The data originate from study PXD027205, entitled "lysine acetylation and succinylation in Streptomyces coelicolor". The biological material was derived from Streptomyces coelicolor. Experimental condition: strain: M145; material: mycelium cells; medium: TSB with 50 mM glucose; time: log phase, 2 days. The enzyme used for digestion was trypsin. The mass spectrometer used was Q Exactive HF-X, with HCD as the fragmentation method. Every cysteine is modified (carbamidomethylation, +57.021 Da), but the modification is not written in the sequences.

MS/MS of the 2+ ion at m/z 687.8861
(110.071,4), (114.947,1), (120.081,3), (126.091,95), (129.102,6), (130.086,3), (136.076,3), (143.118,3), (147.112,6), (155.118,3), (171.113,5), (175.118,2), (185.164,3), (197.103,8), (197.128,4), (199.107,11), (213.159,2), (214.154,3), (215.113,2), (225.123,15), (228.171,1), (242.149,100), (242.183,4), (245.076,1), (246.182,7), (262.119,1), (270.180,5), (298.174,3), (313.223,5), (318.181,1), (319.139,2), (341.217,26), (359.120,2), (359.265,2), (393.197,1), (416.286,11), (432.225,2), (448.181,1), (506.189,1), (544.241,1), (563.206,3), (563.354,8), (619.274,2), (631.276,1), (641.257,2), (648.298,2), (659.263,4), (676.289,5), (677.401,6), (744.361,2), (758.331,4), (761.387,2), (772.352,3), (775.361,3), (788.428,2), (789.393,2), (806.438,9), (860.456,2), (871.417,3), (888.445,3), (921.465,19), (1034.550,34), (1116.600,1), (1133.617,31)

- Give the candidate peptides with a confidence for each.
  AK(+42.01)VLDENFGIVK
Posterior probability: 99%

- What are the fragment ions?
  y1 (147.112), y2 (246.182), y3 (359.265), y4 (416.286), y5 (563.354), y6 (677.401), y7 (806.438), y8 (921.465), y9 (1034.550), y10 (1133.617), b2 (242.149), b3 (341.217), y1-H2O (129.102), y1-NH3 (130.086), y2-H2O (228.171), y7-H2O (788.428), y10-NH3 (1116.600), b2-NH3 (225.123), a2 (214.154), a3 (313.223), GI internal (171.113), VL-CO internal (185.164), VL internal (213.159), DE internal (245.076), NF internal (262.119), K(+42.01)V internal (270.180), FGI internal (318.181), NFG internal (319.139), DEN internal (359.120), NFGI internal (432.225), ENFG internal (448.181), DENF internal (506.189), F immonium (120.081), K(ac)-NH3 immonium (126.091), K(ac) immonium (143.118)

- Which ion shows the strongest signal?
  The signal at m/z 242.149 corresponds to b2, namely the first 2 residues (AK), charge 1+.

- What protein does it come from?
  Glyceraldehyde-3-phosphate dehydrogenase (gap, Q9Z518), residues 162 to 173.

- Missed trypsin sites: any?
  Zero.